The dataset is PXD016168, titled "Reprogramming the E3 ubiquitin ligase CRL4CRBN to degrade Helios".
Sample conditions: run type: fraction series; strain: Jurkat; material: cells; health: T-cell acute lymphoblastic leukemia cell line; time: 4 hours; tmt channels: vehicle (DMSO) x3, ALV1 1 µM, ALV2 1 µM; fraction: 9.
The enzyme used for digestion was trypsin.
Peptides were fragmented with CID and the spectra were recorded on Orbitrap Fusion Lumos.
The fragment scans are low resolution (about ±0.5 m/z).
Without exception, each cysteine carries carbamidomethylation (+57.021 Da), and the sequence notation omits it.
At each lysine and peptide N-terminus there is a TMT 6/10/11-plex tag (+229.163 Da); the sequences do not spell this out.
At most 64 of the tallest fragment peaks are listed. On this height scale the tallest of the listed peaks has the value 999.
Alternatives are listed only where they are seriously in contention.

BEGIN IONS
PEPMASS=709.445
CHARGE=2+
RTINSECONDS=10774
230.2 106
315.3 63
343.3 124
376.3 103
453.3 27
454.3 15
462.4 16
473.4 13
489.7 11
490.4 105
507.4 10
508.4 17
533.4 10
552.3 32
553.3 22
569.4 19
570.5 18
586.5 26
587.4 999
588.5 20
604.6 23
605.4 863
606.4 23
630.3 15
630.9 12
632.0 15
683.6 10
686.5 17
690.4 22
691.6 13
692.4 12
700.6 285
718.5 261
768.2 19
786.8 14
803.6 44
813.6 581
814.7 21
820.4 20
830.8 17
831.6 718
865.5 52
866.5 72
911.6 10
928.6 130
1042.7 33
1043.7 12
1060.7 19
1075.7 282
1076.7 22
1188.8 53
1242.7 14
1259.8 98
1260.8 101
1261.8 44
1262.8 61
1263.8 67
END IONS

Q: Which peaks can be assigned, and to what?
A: [(587.4, "y_3+"), (605.4, "b_3+"), (831.6, "b_5+"), (813.6, "y_5+"), (1075.7, "y_7+"), (718.5, "b_4+"), (928.6, "y_6+ or b_6+"), (343.3, "b_1+"), (490.4, "y_2+ or b_2+"), (376.3, "y_1+"), (315.3, "a_1+"), (803.6, "a_5+"), (1042.7, "b_7+"), (606.4, "b_3+ isotope"), (1076.7, "y_7+ isotope"), (690.4, "a_4+"), (814.7, "y_5+ isotope"), (588.5, "y_3+ isotope"), (1043.7, "b_7+ isotope")]

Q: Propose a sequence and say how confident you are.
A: IFDLLPNK [firm, 99%]

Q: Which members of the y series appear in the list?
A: y1, y3, y5 and y7.